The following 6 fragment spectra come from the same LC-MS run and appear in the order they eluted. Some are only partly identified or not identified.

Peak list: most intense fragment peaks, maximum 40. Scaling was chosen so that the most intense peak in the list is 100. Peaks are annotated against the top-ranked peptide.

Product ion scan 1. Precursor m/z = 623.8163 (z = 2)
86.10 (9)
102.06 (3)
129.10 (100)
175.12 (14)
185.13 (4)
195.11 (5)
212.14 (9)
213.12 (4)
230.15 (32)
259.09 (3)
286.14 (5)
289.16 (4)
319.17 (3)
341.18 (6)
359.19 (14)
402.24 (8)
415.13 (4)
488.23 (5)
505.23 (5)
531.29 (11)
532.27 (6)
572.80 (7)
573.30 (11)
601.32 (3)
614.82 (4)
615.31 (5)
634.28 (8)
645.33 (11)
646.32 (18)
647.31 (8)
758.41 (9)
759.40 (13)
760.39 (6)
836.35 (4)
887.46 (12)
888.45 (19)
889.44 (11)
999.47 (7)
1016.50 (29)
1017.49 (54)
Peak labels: L/I immonium = 86.10 | E immonium = 102.06 | y1 = 175.12 | b2-H2O = 212.14 | b2-NH3 = 213.12 | b2 = 230.15 | int EE = 259.09 | y2 = 289.16 | b3-H2O = 341.18 | b3 = 359.19 | y3 = 402.24 | b4 = 488.23 | y4 = 531.29 | y9++ = 573.30 | b5 = 601.32 | parent-H2O++ = 614.82 | parent-H2O++ isotope = 615.31 | y5 = 646.32 | y6 = 759.40 | y7 = 888.45 | y8-H2O = 999.47 | y8 = 1017.49
Top candidate: TKEEIN(deam)ELNR (98%)

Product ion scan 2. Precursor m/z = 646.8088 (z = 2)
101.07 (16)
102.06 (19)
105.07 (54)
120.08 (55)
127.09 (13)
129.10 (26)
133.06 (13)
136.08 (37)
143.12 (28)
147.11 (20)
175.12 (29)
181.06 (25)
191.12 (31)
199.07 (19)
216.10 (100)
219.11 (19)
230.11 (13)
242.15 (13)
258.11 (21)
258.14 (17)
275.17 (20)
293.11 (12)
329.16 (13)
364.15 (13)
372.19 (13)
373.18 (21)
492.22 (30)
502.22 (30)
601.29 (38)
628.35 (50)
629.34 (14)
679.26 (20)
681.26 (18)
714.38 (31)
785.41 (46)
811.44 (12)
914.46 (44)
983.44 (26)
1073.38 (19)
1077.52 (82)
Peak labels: Q immonium = 101.07 | E immonium = 102.06 | Y immonium = 136.08 | y1 = 175.12 | b2-NH3 = 199.07 | b2 = 216.10 | int YE = 293.11 | int YEA = 364.15 | y3 = 373.18 | y4 = 502.22 | y5 = 601.29 | y6 = 714.38 | y7 = 785.41 | y8 = 914.46 | y9 = 1077.52
Top candidate: SQYEALVETN(-nh3)R (75%)

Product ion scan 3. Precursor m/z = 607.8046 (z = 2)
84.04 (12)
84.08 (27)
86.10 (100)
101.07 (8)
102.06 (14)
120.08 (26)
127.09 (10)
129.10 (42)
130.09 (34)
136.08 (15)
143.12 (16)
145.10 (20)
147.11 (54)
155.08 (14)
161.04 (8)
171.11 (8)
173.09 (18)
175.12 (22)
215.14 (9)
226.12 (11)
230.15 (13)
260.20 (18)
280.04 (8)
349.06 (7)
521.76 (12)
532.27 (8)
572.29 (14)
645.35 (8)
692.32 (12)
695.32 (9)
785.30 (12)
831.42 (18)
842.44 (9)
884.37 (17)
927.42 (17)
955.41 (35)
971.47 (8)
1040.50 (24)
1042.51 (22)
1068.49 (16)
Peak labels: E-H2O immonium = 84.04 | K-NH3 immonium = 84.08 | L/I immonium = 86.10 | E immonium = 102.06 | F immonium = 120.08 | y1-H2O = 129.10 | y1-NH3 = 130.09 | int VA-CO = 143.12 | a2 = 145.10 | y1 = 147.11 | b2-H2O = 155.08 | int VA = 171.11 | b2 = 173.09 | b3-H2O = 226.12 | y2 = 260.20 | y9++ = 521.76 | b7 = 785.30 | b8 = 884.37 | a9 = 927.42 | b9 = 955.41 | y8 = 971.47 | a10 = 1040.50 | y9 = 1042.51 | b10 = 1068.49
Top candidate: TAAENEFVALK with a sodium ion in place of a proton (+21.982 Da); the site is not settled (90%)

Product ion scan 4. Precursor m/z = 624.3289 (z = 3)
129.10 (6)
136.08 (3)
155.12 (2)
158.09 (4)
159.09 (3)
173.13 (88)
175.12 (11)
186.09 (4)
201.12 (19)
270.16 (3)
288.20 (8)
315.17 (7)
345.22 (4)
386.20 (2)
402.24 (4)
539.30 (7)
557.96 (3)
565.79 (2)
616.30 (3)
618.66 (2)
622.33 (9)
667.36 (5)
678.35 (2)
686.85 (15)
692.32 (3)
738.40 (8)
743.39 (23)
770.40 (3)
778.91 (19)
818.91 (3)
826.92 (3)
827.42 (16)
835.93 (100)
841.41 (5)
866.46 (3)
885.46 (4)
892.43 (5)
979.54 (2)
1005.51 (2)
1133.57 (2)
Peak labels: none
Top candidate: no reliable match

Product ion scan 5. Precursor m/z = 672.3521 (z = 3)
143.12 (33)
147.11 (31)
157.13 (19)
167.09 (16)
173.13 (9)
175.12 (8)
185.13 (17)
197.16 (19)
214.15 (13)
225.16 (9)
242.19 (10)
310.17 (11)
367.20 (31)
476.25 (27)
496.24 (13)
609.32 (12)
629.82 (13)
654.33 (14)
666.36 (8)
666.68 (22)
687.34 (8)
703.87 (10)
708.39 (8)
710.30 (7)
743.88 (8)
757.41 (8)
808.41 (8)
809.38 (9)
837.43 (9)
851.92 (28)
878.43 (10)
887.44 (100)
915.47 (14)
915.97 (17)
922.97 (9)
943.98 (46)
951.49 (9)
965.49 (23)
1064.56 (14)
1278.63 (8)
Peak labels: y1 = 147.11 | a2 = 157.13 | b2 = 185.13 | parent-H2O+++ = 666.36 | parent-NH3+++ = 666.68 | y15++ = 915.97 | y16++ = 951.49 | b11 = 1278.63
Top candidate: LASELDH(cam)VQEVLEGYKK (20%); else LASE(cam)LDHVQEVLEGYKK (5%)
Same sequence; the site is what is uncertain.

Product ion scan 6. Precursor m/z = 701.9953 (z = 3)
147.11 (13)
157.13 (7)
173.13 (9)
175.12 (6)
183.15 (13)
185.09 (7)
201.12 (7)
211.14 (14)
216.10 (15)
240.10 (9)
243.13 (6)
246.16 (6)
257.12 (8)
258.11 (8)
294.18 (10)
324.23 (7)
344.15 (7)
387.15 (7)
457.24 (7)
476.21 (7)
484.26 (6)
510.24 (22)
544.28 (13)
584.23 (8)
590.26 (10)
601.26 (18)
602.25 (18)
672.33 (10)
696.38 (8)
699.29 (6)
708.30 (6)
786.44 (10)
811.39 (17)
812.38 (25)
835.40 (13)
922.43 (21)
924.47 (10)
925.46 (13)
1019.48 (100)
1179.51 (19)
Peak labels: y1 = 147.11 | int PL-CO = 183.15 | int PS = 185.09 | int PL = 211.14 | b2 = 216.10 | int QQ = 257.12 | int QQ(deam) = 258.11 | y2 = 294.18 | int PLL = 324.23 | b3 = 344.15 | int QQ(deam)E = 387.15 | y3 = 457.24 | int PSYQ = 476.21 | int PLLC(cam) = 484.26 | y8++ = 510.24 | y4 = 544.28 | b5-H2O = 584.23 | y9++ = 590.26 | b5 = 602.25 | y5 = 672.33 | b6 = 699.29 | b7 = 812.38 | y6 = 835.40 | y7 = 922.43 | b8 = 925.46 | y8 = 1019.48 | y9 = 1179.51
Top candidate: SQQQ(deam)EPLLC(cam)PSYQSYFK (80%); else SQQQEPLLC(cam)PSYQSYFK via the M+1 peak (5%)
The extra dalton could be deamidation or an isotope peak.

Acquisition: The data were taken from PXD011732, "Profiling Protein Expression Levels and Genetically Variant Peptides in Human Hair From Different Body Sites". This sample is of Homo sapiens origin. Proteins were digested with trypsin. Instrument and fragmentation method: Q Exactive, HCD.